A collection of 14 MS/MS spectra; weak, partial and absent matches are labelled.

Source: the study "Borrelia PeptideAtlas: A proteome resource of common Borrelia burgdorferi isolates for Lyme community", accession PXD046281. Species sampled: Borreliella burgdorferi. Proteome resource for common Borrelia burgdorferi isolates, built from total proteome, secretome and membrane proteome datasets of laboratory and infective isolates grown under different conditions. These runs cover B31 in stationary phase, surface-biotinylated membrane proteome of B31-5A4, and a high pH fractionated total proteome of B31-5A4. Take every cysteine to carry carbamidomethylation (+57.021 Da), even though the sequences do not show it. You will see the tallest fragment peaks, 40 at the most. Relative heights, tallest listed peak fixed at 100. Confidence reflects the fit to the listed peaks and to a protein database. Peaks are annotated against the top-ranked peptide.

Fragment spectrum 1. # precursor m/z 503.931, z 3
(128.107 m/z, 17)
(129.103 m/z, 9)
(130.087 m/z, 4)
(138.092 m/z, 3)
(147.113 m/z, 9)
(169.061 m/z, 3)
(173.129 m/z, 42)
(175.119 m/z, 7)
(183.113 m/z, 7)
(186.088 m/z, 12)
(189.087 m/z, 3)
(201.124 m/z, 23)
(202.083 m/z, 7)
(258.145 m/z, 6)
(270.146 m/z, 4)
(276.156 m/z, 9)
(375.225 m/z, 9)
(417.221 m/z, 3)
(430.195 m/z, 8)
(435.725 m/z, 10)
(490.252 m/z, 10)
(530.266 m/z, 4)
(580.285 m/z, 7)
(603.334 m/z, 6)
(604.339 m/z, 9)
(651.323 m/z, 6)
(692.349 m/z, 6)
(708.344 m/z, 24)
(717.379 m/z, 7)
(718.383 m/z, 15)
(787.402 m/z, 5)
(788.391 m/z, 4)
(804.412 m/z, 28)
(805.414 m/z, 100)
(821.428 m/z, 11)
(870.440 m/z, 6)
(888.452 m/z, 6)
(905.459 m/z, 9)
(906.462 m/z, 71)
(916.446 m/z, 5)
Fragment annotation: no ion series assigned
Proposed sequence: none found

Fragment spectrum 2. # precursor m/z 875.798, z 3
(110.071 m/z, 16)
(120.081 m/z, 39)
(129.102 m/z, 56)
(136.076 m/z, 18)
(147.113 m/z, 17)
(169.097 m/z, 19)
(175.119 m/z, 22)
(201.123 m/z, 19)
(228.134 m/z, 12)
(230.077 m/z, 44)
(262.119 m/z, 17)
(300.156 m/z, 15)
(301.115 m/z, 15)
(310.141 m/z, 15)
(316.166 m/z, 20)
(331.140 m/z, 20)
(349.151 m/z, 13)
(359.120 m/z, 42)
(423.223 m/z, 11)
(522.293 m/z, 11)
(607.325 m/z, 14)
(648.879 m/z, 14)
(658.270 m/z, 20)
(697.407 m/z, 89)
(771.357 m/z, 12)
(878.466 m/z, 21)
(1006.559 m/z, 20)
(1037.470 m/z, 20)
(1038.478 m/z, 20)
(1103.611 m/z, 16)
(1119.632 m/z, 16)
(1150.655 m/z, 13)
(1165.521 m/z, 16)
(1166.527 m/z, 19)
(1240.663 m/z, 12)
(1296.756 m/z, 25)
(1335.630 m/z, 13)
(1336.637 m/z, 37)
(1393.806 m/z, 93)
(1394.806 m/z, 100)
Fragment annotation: no ion series assigned
Proposed sequence: no peptide assigned

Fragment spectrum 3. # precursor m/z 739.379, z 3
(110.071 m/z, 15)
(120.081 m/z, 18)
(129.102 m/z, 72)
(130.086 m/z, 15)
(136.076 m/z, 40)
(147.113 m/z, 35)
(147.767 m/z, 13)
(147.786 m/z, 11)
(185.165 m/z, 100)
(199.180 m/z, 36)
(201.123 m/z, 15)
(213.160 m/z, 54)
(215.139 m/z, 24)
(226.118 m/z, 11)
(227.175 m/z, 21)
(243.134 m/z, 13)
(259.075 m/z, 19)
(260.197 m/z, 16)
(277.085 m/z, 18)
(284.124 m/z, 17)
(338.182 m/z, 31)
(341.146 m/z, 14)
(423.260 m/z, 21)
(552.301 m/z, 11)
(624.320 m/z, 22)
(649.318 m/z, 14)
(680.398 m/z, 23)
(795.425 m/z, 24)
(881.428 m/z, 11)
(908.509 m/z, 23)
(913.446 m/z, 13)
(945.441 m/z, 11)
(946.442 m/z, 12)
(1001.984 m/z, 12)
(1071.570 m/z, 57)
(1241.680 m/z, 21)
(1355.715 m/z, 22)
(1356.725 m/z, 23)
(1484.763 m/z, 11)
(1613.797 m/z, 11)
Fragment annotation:
a2 185.165
y1-H2O 129.102
y8 1071.570
b2 213.160
imm. Y 136.076
II-CO internal 199.180
y1 147.113
IE-CO internal 215.139
y6 795.425
y7 908.509
y11 13C 1356.725
y5 680.398
y11 1355.715
y10 1241.680
II internal 227.175
y3 423.260
EM[Oxidation]-H2O internal 259.075
EM[Oxidation] internal 277.085
y2 260.197
y1-NH3 130.086
y15-CH4SO 2+ 913.446
IE internal 243.134
y16 2+ 1001.984
y13 1613.797
y15 2+ 945.441
y12 1484.763
y4 552.301
Proposed sequence: VIIEM[Oxidation]EENGIYLDKEYLK selected as M+1 [firm, 99%]

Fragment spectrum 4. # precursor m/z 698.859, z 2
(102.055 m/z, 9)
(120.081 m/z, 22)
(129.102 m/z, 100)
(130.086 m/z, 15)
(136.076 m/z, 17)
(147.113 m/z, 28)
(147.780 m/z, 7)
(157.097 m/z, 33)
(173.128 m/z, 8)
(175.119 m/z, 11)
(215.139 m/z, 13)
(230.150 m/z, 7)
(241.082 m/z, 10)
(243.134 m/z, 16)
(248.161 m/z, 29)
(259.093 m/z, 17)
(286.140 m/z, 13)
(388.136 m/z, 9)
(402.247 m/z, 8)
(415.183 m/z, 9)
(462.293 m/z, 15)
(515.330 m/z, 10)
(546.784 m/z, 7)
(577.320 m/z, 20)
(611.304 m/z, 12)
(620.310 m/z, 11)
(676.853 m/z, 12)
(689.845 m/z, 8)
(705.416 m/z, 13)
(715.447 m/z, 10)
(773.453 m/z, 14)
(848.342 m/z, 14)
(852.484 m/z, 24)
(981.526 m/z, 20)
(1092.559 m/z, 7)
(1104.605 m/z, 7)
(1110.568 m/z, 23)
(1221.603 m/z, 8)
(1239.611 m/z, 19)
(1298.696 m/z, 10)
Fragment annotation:
y1-H2O 129.102
y2 248.161
y1 147.113
y7 852.484
y9 1110.568
imm. F 120.081
y5 577.320
y8 981.526
y10 1239.611
EE internal 259.093
y4 462.293
y1-NH3 130.086
y6 705.416
TL internal 215.139
y10-H2O 2+ 611.304
y10 2+ 620.310
EE-H2O internal 241.082
imm. E 102.055
EEE internal 388.136
y10-H2O 1221.603
y9-H2O 1092.559
y9-H2O 2+ 546.784
y2-H2O 230.150
Proposed sequence: [Acetyl]-IEEEFKDTLTK selected as M+2 [firm, 99%]

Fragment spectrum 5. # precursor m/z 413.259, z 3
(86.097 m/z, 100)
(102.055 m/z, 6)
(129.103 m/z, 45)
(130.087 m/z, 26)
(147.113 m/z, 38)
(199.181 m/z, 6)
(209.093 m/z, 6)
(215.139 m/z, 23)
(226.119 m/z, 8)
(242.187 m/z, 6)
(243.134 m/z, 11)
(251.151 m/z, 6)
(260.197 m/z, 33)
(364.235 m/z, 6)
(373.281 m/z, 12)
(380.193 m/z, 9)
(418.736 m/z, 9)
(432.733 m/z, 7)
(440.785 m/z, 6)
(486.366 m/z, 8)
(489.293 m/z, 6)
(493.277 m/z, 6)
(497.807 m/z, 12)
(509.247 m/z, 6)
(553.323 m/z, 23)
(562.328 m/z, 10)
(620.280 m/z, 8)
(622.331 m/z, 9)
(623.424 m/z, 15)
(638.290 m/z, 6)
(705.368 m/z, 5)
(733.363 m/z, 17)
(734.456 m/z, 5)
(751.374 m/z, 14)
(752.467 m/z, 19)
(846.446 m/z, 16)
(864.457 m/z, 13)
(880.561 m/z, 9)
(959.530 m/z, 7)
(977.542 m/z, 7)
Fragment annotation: no ion series assigned
Proposed sequence: none found

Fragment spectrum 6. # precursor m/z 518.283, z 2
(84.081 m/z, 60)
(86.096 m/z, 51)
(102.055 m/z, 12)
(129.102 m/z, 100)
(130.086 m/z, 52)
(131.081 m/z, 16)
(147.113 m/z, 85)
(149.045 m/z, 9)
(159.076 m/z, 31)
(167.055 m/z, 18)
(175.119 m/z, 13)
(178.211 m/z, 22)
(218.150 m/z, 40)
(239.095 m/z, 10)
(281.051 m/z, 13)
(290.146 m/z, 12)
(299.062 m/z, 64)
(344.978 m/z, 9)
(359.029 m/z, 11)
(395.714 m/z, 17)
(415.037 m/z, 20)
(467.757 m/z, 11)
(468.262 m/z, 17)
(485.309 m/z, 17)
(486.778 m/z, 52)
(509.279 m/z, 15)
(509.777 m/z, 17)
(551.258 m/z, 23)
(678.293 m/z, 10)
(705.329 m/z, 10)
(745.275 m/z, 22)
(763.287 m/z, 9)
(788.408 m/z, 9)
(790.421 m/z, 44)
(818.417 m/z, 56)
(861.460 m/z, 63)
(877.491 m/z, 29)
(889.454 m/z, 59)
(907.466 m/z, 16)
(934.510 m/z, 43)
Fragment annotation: no ion series assigned
Proposed sequence: no peptide assigned

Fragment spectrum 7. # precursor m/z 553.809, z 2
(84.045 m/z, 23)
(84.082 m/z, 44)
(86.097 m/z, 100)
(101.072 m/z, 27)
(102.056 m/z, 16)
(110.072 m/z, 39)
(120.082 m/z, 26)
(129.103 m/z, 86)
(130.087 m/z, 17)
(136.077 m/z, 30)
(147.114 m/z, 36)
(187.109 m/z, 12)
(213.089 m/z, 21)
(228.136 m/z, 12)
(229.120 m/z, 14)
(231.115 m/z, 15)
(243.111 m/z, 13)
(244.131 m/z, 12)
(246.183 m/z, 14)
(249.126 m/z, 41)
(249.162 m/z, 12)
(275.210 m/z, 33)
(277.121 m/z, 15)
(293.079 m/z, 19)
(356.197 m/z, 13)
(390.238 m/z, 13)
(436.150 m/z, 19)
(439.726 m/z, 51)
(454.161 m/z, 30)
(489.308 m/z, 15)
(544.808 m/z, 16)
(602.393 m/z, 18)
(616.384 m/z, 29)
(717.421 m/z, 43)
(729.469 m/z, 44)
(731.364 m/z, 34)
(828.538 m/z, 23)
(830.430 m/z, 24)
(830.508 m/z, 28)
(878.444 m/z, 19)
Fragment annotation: no ion series assigned
Proposed sequence: no confident match

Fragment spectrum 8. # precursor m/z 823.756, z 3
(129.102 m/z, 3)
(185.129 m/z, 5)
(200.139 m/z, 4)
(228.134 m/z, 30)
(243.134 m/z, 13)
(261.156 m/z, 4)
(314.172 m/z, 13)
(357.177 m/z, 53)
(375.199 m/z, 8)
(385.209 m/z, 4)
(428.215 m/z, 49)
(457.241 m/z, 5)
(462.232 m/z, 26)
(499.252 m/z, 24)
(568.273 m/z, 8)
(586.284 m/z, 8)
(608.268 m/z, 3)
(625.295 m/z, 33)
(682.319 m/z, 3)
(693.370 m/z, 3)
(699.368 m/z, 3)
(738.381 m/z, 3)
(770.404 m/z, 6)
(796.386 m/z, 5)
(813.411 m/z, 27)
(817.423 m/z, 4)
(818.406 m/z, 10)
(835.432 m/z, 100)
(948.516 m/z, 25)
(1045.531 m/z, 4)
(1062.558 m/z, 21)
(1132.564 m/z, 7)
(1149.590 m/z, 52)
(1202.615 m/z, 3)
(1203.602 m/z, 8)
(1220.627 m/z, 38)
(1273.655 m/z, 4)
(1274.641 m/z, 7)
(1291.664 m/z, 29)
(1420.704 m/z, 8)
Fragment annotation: no ion series assigned
Proposed sequence: unassigned

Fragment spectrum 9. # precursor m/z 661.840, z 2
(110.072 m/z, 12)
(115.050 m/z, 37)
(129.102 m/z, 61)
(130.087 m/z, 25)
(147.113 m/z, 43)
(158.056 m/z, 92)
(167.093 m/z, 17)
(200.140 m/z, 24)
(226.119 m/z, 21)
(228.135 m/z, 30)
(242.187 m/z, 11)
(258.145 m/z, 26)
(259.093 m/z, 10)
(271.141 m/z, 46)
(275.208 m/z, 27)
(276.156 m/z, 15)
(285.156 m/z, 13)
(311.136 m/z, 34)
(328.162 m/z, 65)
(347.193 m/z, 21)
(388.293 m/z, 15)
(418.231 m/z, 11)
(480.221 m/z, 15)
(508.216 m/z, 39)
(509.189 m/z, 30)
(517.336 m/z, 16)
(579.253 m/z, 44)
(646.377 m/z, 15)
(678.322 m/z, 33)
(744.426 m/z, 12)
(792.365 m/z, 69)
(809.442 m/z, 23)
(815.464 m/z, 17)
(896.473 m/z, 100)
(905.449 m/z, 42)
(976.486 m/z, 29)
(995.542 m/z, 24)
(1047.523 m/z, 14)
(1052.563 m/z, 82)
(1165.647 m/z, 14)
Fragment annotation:
y7 896.473
y9 1052.563
y1-H2O 129.102
y1 147.113
SYEE internal 509.189
y2 275.208
y1-NH3 130.087
y8 995.542
y6 809.442
y4 517.336
y3 388.293
y5 646.377
y10 1165.647
Proposed sequence: [Acetyl]-N[Deamidated]LGVSYEEIKK [good, 90%]

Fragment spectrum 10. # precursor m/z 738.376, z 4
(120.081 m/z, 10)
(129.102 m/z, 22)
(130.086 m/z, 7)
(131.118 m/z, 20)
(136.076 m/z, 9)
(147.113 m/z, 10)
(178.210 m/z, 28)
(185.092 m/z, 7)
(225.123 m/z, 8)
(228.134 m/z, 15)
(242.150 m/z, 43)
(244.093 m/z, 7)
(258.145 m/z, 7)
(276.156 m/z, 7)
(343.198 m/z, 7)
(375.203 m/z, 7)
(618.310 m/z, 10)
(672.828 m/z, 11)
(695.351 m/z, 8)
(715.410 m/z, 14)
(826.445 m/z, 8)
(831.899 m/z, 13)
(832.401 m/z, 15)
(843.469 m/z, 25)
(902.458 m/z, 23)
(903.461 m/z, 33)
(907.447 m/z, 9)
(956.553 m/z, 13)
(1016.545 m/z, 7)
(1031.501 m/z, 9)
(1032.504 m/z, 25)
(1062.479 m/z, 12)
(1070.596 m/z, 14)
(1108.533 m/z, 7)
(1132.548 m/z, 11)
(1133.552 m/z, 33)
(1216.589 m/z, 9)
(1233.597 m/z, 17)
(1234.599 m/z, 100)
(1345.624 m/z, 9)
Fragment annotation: no ion series assigned
Proposed sequence: none found

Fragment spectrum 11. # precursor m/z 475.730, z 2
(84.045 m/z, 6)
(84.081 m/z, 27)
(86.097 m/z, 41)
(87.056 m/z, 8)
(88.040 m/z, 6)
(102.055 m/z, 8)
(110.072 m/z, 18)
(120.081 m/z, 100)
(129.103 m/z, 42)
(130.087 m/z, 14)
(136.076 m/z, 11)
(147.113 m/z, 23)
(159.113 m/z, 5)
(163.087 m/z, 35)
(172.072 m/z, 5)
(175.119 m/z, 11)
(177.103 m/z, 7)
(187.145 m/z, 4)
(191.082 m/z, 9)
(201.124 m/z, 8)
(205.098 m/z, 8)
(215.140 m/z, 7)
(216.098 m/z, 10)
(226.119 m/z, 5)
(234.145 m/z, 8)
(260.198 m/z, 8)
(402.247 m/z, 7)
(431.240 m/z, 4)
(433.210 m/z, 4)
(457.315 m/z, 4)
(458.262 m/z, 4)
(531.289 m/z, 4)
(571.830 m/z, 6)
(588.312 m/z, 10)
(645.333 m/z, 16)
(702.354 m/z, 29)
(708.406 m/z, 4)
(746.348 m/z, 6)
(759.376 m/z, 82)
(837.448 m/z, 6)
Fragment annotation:
imm. F 120.081
y8 759.376
imm. L/I 86.097
y7 702.354
y6 645.333
y1 175.119
y5 588.312
imm. E 102.055
imm. N 87.056
y3 402.247
imm. E-H2O 84.045
GGG internal 172.072
y4 531.289
Proposed sequence: [Acetyl]-FGGGGENIR selected as M+2 [good, 90%]

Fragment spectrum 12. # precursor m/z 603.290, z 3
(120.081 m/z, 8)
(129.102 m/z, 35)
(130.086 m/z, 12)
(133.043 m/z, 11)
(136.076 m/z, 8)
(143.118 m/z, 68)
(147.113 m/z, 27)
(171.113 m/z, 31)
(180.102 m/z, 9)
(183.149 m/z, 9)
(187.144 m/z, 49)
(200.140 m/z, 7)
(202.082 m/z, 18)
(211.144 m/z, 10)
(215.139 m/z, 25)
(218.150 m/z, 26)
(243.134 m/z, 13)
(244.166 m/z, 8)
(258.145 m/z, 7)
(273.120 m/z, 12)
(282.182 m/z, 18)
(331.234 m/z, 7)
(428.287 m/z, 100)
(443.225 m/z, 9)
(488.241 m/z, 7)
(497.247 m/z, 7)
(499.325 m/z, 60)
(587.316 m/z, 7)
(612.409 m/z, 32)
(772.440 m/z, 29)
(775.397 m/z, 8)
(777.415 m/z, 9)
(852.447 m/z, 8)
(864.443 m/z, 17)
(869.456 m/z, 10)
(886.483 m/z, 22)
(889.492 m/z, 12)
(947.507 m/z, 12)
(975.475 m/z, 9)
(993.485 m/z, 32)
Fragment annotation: no ion series assigned
Proposed sequence: unassigned

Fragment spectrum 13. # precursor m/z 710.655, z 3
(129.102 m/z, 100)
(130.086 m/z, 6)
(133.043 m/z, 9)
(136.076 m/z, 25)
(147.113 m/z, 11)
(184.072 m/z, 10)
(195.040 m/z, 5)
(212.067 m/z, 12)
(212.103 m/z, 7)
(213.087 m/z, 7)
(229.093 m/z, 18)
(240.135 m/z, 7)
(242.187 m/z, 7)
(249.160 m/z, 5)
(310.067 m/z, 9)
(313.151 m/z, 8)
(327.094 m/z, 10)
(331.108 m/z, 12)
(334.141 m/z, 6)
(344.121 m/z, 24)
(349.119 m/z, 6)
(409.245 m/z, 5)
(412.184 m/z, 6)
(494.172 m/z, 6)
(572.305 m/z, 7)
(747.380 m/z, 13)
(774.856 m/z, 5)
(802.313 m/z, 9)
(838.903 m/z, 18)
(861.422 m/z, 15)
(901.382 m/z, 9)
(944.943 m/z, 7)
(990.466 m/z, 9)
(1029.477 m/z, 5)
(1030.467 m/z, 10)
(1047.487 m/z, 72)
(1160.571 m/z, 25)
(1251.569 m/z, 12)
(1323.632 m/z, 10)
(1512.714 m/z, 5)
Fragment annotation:
y1-H2O 129.102
y10 1047.487
imm. Y 136.076
y11 1160.571
b3 344.121
b2 229.093
y8 861.422
y7 747.380
b2-NH3 212.067
CST-H2O internal 331.108
y1 147.113
b3-NH3 327.094
y12 1323.632
y10-NH3 1030.467
imm. C(cam) 133.043
y9 990.466
CST internal 349.119
y1-NH3 130.086
y3 409.245
y10-H2O 1029.477
Proposed sequence: NNDICSTYIGENGSGHYVK selected as M+2 [firm, 99%]

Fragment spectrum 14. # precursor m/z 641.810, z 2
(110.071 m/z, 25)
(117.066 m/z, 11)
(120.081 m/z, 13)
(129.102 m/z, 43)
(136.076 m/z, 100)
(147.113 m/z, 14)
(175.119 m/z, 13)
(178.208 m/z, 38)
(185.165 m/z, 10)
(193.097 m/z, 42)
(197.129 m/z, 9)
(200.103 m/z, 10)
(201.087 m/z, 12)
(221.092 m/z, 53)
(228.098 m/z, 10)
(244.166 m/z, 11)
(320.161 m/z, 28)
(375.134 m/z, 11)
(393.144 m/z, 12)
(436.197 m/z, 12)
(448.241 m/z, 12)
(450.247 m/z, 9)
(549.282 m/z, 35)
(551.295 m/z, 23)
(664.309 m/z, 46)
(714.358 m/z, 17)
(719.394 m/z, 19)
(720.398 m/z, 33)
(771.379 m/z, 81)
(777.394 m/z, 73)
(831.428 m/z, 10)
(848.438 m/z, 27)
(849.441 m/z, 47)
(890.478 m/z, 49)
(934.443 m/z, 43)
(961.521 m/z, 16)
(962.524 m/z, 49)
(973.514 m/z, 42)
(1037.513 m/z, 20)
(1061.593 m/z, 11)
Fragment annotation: no ion series assigned
Proposed sequence: none found